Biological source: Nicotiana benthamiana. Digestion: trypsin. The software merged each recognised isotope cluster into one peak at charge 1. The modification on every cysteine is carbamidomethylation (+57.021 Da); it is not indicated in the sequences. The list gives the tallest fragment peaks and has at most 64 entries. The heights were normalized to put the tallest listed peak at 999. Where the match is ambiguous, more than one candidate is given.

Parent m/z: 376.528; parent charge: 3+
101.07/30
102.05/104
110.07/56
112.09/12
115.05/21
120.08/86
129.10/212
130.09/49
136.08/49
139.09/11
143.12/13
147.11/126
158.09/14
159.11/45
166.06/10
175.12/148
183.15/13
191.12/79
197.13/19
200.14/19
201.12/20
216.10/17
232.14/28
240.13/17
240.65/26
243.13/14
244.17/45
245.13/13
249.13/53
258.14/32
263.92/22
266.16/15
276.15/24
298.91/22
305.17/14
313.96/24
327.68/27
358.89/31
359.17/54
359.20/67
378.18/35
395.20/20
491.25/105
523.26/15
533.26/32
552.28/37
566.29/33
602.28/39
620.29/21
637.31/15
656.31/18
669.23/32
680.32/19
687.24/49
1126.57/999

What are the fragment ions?
y_1-H2O (129.10), y_1 (147.11), y_4 (491.25), imm. E (102.05), imm. H (110.07), b_2-NH3 (249.13), y_1-NH3 (130.09), y_5-H2O (602.28), b_3-NH3 (378.18), y_2-H2O (258.14), imm. Q (101.07), y_2 (276.15), y_5 (620.29), b_3 (395.20), b_2 (266.16)

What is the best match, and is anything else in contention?
KHELESQEK
Estimated confidence: secure
Other contenders: none close

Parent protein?
Structural maintenance of chromosomes protein (LOC104217828, A0A1U7VNC6, Nicotiana sylvestris), residues 426 to 434; it is shared, with other genes numbering 1.